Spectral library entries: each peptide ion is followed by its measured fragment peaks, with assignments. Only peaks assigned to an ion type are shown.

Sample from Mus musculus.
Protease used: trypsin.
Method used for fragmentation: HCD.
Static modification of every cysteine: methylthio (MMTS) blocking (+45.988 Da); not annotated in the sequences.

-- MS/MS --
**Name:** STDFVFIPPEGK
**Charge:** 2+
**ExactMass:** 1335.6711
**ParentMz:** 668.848
# m/e	intensity	label
102.06	0.05	immonium E
120.08	0.16	immonium F
129.10	0.07	y1-H2O
130.09	0.03	y1-NH3
147.11	0.06	y1
161.09	0.04	a2
171.08	0.08	b2-H2O
183.15	0.02	IP-CO internal
187.07	0.03	EG internal
189.09	0.06	b2
204.13	0.03	y2
211.14	0.02	IP internal
217.08	0.01	TD internal
219.15	0.04	FV-CO internal
235.11	0.06	DF-CO internal
247.14	0.05	FV internal
263.10	0.07	DF internal
284.13	0.01	PEG internal
286.10	0.11	b3-H2O
304.11	0.19	b3
324.16	0.03	PPE internal
362.17	0.05	DFV internal
364.15	0.02	TDF internal
394.21	0.02	FVF internal
423.19	0.07	a4
430.23	0.07	y4
433.17	0.03	b4-H2O
451.18	0.09	b4
509.24	0.02	DFVF internal
509.27	0.07	y5-H2O
522.26	0.04	a5
527.28	1.00	y5
532.24	0.04	b5-H2O
550.25	0.04	b5
640.37	0.10	y6
679.31	0.01	b6-H2O
697.32	0.03	b6
787.44	0.18	y7
886.51	0.10	y8
1033.57	0.03	y9
1148.60	0.02	y10
Confidence: 0.90